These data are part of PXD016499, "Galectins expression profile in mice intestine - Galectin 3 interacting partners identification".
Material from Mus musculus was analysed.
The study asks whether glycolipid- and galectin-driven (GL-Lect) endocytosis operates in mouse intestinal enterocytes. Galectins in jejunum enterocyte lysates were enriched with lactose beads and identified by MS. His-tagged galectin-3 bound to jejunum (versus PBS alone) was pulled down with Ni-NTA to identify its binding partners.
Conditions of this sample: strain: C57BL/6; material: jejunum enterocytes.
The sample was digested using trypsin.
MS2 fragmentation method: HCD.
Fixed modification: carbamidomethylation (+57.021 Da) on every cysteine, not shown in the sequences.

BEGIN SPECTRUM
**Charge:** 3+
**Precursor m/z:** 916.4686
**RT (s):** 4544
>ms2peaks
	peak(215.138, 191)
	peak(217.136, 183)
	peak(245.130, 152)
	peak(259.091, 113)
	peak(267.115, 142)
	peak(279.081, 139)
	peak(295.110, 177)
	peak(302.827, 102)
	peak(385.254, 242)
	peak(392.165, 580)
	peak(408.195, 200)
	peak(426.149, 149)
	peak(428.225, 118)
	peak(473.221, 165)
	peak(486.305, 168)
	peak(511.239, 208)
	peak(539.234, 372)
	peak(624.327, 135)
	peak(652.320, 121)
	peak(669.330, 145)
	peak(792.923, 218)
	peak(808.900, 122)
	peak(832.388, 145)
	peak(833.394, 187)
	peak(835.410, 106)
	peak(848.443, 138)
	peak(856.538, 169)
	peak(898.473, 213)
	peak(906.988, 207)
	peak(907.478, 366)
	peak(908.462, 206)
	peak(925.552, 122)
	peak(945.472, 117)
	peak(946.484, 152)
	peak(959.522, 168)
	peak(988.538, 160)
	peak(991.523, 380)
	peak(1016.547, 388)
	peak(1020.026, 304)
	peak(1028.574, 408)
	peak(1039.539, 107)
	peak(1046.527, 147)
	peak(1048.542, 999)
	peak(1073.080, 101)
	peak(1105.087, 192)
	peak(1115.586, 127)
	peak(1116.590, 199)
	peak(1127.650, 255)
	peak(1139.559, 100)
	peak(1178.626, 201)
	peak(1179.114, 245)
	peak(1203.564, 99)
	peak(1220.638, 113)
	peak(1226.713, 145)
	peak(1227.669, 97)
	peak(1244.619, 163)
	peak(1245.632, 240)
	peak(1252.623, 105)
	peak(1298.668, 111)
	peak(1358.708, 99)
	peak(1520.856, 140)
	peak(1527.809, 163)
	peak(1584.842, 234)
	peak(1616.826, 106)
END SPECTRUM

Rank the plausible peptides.
IMM[Oxidation]FIGGPATQGPGM[Oxidation]VVGDELKTPIR - very likely

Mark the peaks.
y3 385.254
y4 486.305
y7 856.538
y9 1028.574
y10 1127.650
y11 1226.713
y14 1527.809
y15 1584.842
y15²⁺ 792.923
y17²⁺ 907.478
y19²⁺ 991.523
y20²⁺ 1020.026
y21²⁺ 1048.542
y22²⁺ 1105.087
y23²⁺ 1178.626
b2 245.130
b3 392.165
b4 539.234
b5 652.320
y16-NH3²⁺ 848.443
y17-H2O²⁺ 898.473
y19-CH4SO²⁺ 959.522
y21-CH4SO²⁺ 1016.547
y21-H2O²⁺ 1039.539
y22-CH4SO²⁺ 1073.080
b12-NH3 1203.564
a2 217.136
a4 511.239
a5 624.327
internal-M[Oxidation]F-CO 267.115
internal-MM[Oxidation] 279.081
internal-M[Oxidation]F 295.110
internal-M[Oxidation]FI 408.195
internal-MM[Oxidation]F 426.149

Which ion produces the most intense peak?
It is y21²⁺ at m/z 1048.542: the last 21 residues (GGPATQGPGMVVGDELKTPIR), charge 2+.

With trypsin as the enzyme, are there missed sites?
After K22; 1 in total.

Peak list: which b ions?
b2, b3, b4 and b5.